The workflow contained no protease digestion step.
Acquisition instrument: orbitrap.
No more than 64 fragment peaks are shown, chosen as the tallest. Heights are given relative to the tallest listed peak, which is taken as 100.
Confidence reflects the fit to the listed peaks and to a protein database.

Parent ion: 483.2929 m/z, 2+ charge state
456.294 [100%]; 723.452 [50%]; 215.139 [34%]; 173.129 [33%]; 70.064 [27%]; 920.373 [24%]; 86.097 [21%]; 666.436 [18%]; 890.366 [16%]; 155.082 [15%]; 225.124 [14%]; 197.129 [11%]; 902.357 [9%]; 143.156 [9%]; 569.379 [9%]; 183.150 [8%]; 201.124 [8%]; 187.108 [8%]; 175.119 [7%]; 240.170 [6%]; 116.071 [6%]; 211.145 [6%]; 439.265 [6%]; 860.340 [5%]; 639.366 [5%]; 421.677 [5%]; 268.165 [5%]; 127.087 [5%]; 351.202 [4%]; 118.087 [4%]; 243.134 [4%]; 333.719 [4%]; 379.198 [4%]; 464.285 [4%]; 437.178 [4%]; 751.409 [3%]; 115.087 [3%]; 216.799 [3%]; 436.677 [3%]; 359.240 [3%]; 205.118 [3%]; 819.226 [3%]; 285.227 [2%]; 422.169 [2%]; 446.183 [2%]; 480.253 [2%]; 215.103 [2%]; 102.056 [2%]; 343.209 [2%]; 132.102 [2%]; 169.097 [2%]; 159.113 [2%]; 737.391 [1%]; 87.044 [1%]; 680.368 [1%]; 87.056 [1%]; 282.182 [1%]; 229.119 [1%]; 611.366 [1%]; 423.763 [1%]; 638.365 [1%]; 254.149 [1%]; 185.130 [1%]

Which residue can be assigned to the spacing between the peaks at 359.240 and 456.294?
Gap: 97.054 | Match: proline (P) | Residue mass: 97.053

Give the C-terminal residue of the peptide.
Arginine [R].

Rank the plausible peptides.
ELGPLPALR
ID confidence: 0.99

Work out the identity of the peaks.
175.119 -> y1, 359.240 -> y3, 456.294 -> y4, 569.379 -> y5, 666.436 -> y6, 333.719 -> y6^2+, 723.452 -> y7, 243.134 -> b2, 439.265 -> y4-17, 225.124 -> b2-18, 379.198 -> b4-18, 102.056 -> a1, 215.139 -> a2, 127.087 -> internal-GP-28, 155.082 -> internal-GP, 169.097 -> internal-PA, 183.150 -> internal-PL-28, 185.130 -> internal-AL, 211.145 -> internal-PL, 268.165 -> internal-LGP, 282.182 -> internal-LPA, 70.064 -> imm. P, 86.097 -> imm. L/I

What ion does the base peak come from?
The identity of the m/z 456.294 peak is y4: the last 4 residues (PALR), charge 1+.

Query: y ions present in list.
y1, y3, y4, y5, y6 and y7.

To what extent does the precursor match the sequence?
From the calculated m/z, 483.2926, an error of +0.7 ppm follows.

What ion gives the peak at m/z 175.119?
That peak, m/z 175.119, is y1: the last residue (R), charge 1+.